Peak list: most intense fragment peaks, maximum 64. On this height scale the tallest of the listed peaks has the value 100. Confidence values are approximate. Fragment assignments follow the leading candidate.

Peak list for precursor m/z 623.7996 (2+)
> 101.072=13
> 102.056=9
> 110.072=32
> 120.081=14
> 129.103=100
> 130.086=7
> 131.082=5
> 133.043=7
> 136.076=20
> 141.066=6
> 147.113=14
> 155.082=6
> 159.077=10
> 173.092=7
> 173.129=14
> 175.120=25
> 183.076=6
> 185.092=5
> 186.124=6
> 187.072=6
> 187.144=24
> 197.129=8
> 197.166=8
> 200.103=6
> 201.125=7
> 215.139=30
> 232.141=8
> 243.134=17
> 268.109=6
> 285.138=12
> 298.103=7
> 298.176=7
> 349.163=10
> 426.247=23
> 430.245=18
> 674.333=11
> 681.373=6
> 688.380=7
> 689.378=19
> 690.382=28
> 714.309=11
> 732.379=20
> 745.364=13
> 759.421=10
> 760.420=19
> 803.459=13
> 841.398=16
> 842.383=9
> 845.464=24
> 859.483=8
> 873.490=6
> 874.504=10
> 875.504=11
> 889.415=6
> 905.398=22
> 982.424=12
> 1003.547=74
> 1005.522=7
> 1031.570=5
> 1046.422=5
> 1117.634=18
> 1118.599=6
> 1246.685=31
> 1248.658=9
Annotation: y1 = 175.120, y4 = 426.247, y6 = 674.333, y7 = 745.364, y8 = 905.398, b2 = 243.134, y7-CH4SO = 681.373, y8-CH4SO = 841.398, a1 = 102.056, a2 = 215.139, imm. C(cam) = 133.043
Best candidate: ELVC[+57.0215]ATM[+15.9949]PGPR
Conf.: 99%
PTMs: carbamidomethylation on C4 and oxidation on M7
Calculated monoisotopic mass: 1245.5846 Da
Stretches of unproven order: E1-L2, T6-M7, P8-P10

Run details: This one is from Trypanosoma brucei. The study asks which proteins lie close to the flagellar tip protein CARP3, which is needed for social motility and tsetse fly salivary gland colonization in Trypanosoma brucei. Conditions of this sample: material: cells; time: bloodstream form. Digested with trypsin. The peptides were measured on Q Exactive. Peaks come from MaxQuant's processed lists, in which most multiply charged fragments are given as 1+.